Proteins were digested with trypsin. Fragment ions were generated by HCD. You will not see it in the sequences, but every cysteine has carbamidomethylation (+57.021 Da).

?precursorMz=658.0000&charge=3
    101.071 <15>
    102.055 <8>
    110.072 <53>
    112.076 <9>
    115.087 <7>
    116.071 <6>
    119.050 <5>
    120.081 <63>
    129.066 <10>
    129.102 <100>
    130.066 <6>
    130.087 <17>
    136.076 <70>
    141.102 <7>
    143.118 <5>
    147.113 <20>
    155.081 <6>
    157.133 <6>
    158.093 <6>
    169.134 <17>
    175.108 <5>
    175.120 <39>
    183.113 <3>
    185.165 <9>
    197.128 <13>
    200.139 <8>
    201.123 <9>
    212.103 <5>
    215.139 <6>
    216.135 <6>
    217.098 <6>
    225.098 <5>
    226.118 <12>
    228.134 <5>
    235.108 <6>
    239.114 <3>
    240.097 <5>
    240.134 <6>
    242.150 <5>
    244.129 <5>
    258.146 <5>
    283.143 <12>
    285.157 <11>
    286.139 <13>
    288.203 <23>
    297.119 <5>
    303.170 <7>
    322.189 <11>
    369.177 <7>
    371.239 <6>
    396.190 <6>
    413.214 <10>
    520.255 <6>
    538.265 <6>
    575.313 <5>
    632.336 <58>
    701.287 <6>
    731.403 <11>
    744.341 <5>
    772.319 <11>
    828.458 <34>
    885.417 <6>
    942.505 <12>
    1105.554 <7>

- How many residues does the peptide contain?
  Residues: 17.

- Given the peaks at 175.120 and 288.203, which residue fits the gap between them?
  Between the peaks lies a gap of 113.083, matching leucine or isoleucine (L/I), for which the residue mass is 113.084.

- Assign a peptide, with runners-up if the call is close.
  FDKFNSKYNPVGASELR
Conf.: very strong
Not ruled out: -

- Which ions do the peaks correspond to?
  imm E at 102.055, imm F at 120.081, imm Y at 136.076, y1-NH3 at 158.093, y1 at 175.120, int(VGA) at 228.134, a2 at 235.108, y4-NH3++ at 244.129, y2 at 288.203, b4-H2O at 520.255, b4 at 538.265, y5 at 575.313, y6 at 632.336, y7 at 731.403, y8 at 828.458, y9 at 942.505, y10 at 1105.554

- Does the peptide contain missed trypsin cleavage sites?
  Cleavage did not occur after K3 and K7; the total is 2.

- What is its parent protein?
  AMP deaminase 3 (AMPD3, Q01432), residues 386 to 402.